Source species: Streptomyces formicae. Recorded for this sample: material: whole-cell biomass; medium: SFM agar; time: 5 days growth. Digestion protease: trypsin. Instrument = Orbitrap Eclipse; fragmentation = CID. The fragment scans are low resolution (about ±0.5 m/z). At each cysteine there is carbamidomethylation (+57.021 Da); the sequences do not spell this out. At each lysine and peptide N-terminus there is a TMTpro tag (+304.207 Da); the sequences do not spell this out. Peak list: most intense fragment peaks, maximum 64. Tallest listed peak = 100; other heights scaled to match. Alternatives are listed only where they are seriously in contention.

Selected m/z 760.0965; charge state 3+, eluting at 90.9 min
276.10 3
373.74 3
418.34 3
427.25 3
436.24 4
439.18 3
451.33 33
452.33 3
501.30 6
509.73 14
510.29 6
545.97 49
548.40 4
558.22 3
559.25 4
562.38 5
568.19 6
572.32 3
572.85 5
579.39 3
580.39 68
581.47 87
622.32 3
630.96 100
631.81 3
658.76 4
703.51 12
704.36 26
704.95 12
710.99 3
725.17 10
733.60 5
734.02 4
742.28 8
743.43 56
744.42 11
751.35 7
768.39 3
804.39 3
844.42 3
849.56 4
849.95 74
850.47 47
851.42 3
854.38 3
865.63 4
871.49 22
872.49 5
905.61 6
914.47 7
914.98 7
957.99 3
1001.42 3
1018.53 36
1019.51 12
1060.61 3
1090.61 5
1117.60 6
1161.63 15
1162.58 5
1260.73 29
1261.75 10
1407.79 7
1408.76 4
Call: LWVTTNAAVFQYEK [0.99]
Formula: C95[13C]14H166N20[15N]4O28
Explained intensity: 77%
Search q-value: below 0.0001
Organism: Streptomyces formicae
Neutral mass: 2277.268 Da
Stretches of unproven order: W2-V3, T5-A7
Peaks accounted for: y1 +K at 451.33 | y2 +E at 580.39 | y3 +Y at 743.43 | y4 +Q at 871.49 | y4²⁺ at 436.24 | y5 +F at 1018.53 | y5²⁺ at 509.73 | y6 +V at 1117.60 | b1 +L at 418.34 | b3 +WV at 703.51 | b4 +T at 804.39 | b7 +TNA at 1090.61 | b7²⁺ at 545.97 | b8 +A at 1161.63 | b8²⁺ at 581.47 | b9 +V at 1260.73 | b9²⁺ at 630.96 | b10 +F at 1407.79 | b10²⁺ at 704.36 | b11²⁺ +Q at 768.39 | b12²⁺ +Y at 849.95 | b13²⁺ +E at 914.47 | y2-H2O at 562.38 | b8-H2O²⁺ at 572.32 | y1 isotope at 452.33 | y3 isotope at 744.42 | y4 isotope at 872.49 | b8 isotope at 1162.58 | b9 isotope at 1261.75 | b10 isotope at 1408.76